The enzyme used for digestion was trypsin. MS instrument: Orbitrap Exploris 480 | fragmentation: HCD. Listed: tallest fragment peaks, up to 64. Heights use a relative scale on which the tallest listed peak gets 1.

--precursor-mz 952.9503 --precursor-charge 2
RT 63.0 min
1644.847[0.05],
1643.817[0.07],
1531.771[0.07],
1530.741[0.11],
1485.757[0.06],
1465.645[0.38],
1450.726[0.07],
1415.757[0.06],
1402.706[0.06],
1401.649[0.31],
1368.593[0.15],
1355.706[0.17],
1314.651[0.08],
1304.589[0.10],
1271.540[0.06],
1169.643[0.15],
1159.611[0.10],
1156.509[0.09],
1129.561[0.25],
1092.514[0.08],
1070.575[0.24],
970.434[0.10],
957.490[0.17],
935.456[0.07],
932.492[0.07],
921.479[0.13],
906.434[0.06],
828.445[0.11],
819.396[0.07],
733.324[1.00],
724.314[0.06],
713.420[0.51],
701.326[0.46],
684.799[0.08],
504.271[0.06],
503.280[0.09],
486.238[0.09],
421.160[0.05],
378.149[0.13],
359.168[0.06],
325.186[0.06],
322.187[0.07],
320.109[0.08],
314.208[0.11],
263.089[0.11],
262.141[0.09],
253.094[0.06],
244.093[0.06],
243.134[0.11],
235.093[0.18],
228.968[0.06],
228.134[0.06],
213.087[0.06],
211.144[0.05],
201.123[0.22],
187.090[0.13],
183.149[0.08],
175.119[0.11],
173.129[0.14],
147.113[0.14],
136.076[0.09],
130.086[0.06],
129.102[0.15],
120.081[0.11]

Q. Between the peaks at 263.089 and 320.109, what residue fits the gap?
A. Delta = 57.020; match: glycine (G) (residue mass 57.021).

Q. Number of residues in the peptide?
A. Length: 17 residues.

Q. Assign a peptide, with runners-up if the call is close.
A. MMGTEGEVIEDPLNLEK
Confidence in the match: secure

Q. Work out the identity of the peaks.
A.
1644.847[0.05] ?,
1643.817[0.07] ?,
1531.771[0.07] ?,
1530.741[0.11] ?,
1485.757[0.06] ?,
1465.645[0.38] ?,
1450.726[0.07] ?,
1415.757[0.06] ?,
1402.706[0.06] ?,
1401.649[0.31] ?,
1368.593[0.15] ?,
1355.706[0.17] y_12,
1314.651[0.08] ?,
1304.589[0.10] ?,
1271.540[0.06] b_12-H2O,
1169.643[0.15] y_10,
1159.611[0.10] ?,
1156.509[0.09] ?,
1129.561[0.25] ?,
1092.514[0.08] ?,
1070.575[0.24] y_9,
970.434[0.10] ?,
957.490[0.17] y_8,
935.456[0.07] ?,
932.492[0.07] ?,
921.479[0.13] ?,
906.434[0.06] ?,
828.445[0.11] y_7,
819.396[0.07] ?,
733.324[1.00] ?,
724.314[0.06] ?,
713.420[0.51] y_6,
701.326[0.46] ?,
684.799[0.08] ?,
504.271[0.06] ?,
503.280[0.09] y_4,
486.238[0.09] ?,
421.160[0.05] b_4,
378.149[0.13] ?,
359.168[0.06] ?,
325.186[0.06] PLN internal,
322.187[0.07] ?,
320.109[0.08] b_3,
314.208[0.11] ?,
263.089[0.11] b_2,
262.141[0.09] ?,
253.094[0.06] ?,
244.093[0.06] ?,
243.134[0.11] ?,
235.093[0.18] a_2,
228.968[0.06] ?,
228.134[0.06] ?,
213.087[0.06] ?,
211.144[0.05] ?,
201.123[0.22] ?,
187.090[0.13] ?,
183.149[0.08] ?,
175.119[0.11] ?,
173.129[0.14] ?,
147.113[0.14] y_1,
136.076[0.09] ?,
130.086[0.06] y_1-NH3,
129.102[0.15] y_1-H2O,
120.081[0.11] ?

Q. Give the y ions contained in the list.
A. y1, y4, y6, y7, y8, y9, y10 and y12.

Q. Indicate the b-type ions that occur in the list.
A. b2, b3 and b4.

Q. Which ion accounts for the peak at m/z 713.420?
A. m/z 713.420 represents y_6, namely the last 6 residues (PLNLEK), charge 1+.